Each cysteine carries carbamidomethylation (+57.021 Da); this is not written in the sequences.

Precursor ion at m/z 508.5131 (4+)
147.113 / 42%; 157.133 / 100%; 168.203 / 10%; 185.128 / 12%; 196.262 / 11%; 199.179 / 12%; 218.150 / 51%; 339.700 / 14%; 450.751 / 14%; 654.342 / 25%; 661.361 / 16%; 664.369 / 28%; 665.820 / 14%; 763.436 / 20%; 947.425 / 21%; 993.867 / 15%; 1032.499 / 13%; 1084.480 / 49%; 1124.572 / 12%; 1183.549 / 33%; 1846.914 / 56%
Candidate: ALGRPDTSGFEHVFIGEAK
Match confidence: fairly confident
Precursor error: +0.6 ppm; Explained intensity: 57%; Source protein: Endoribonuclease endu-1 (endu-1, Q21109); Species: Caenorhabditis elegans; Neutral mass: 2030.023 Da; Order not shown by the fragments: A1-L2, G3-E11, F14-E17
Fragment ions:
147.113 / 42% <y1>; 157.133 / 100% <a2>; 168.203 / 10% <?>; 185.128 / 12% <b2>; 196.262 / 11% <?>; 199.179 / 12% <?>; 218.150 / 51% <y2>; 339.700 / 14% <?>; 450.751 / 14% <y8++>; 654.342 / 25% <?>; 661.361 / 16% <?>; 664.369 / 28% <y6>; 665.820 / 14% <?>; 763.436 / 20% <y7>; 947.425 / 21% <?>; 993.867 / 15% <?>; 1032.499 / 13% <?>; 1084.480 / 49% <?>; 1124.572 / 12% <?>; 1183.549 / 33% <?>; 1846.914 / 56% <y17>

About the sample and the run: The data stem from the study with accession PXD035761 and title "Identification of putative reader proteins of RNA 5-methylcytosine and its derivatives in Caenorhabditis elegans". The biological source of the sample is Caenorhabditis elegans. Sample details: material: whole worm lysate, RNA bait pulldown; time: gravid adult; medium: NGM plates with E. coli HB101. Digestion enzyme: trypsin. Run on Q Exactive. Fragment peaks have been charge-reduced to 1+ wherever their charge could be determined.